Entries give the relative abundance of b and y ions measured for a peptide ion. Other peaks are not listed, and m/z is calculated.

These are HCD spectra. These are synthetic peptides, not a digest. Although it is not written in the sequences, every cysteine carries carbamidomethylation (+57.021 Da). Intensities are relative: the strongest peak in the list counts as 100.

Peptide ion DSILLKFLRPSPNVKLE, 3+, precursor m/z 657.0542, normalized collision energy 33
[148.0604,54%] (y1), [203.0663,25%] (b2), [261.1445,100%] (y2), [316.1503,96%] (b3), [389.2395,39%] (y3), [429.2344,61%] (b4), [520.2984,18%] (y9²⁺), [542.3184,14%] (b5),
[543.8372,29%] (b9²⁺), [576.8404,46%] (y10²⁺), [635.8795,11%] (b11²⁺), [650.3746,50%] (y11²⁺), [699.4036,7%] (y6), [714.4221,64%] (y12²⁺), [741.4274,82%] (b13²⁺), [770.9641,75%] (y13²⁺),
[790.9616,86%] (b14²⁺), [827.5062,68%] (y14²⁺), [855.0091,82%] (b15²⁺), [883.4883,25%] (y8), [884.0482,11%] (y15²⁺), [1086.6670,14%] (b9), [1152.6736,18%] (y10)

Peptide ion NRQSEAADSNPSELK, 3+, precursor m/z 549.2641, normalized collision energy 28
[147.1128,7%] (y1), [243.6246,1%] (b4²⁺), [260.1969,11%] (y2), [271.1513,4%] (b2), [287.1658,18%] (y5²⁺), [308.1459,10%] (b5²⁺), [343.6645,22%] (b6²⁺), [344.1872,2%] (y6²⁺),
[379.1830,12%] (b7²⁺), [387.7032,2%] (y7²⁺), [389.2395,3%] (y3), [399.2099,7%] (b3), [436.6965,16%] (b8²⁺), [445.2167,2%] (y8²⁺), [476.2715,6%] (y4), [480.2125,11%] (b9²⁺),
[486.2419,11%] (b4), [516.2538,2%] (y10²⁺), [537.2339,2%] (b10²⁺), [573.3243,100%] (y5), [615.2845,55%] (b5), [686.3217,67%] (b6), [687.3672,19%] (y6), [757.3588,27%] (b7),
[774.3992,32%] (y7), [872.3857,21%] (b8), [889.4261,44%] (y8), [959.4177,7%] (b9), [960.4633,16%] (y9), [1031.5004,8%] (y10), [1073.4607,7%] (b10)

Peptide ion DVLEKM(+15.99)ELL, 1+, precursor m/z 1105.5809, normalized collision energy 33
[132.1019,1%] (y1), [215.1026,90%] (b2), [245.1860,4%] (y2), [328.1867,100%] (b3), [374.2286,1%] (y3), [457.2293,74%] (b4), [521.2640,7%] (y4), [649.3589,40%] (y5),
[732.3597,36%] (b6), [778.4015,12%] (y6), [861.4022,39%] (b7), [891.4856,10%] (y7), [974.4863,19%] (b8), [990.5540,2%] (y8)